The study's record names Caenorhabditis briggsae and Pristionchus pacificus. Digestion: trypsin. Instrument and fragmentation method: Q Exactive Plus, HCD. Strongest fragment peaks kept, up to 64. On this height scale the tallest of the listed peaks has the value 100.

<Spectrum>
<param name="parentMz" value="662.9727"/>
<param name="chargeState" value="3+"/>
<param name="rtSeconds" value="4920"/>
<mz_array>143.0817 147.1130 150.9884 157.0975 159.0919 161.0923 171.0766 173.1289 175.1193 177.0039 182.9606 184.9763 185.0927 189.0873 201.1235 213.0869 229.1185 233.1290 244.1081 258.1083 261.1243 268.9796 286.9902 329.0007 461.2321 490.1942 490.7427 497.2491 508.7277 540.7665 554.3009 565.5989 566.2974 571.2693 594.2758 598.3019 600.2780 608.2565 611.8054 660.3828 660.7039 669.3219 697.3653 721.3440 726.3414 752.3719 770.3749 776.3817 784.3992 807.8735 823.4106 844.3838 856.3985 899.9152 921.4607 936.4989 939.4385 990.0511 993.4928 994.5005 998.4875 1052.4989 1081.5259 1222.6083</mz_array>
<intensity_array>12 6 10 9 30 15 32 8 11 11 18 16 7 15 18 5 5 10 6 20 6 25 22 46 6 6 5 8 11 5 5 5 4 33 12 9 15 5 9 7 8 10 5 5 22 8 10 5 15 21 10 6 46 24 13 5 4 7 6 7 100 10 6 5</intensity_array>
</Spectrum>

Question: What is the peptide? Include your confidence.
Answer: STSPYNDGLMHSVFFER 99%

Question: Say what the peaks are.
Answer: 161.0923 a2, 171.0766 b2-H2O, 175.1193 y1, 189.0873 b2, 258.1083 b3-H2O, 461.2321 y7²⁺, 490.1942 PYND internal, 571.2693 y14³⁺, 598.3019 y4, 600.2780 y15³⁺, 611.8054 y10²⁺, 669.3219 y11²⁺, 697.3653 y5, 726.3414 y12²⁺, 784.3992 y6, 807.8735 y13²⁺, 856.3985 y14²⁺, 899.9152 y15²⁺, 921.4607 y7, 1052.4989 y8, 1222.6083 y10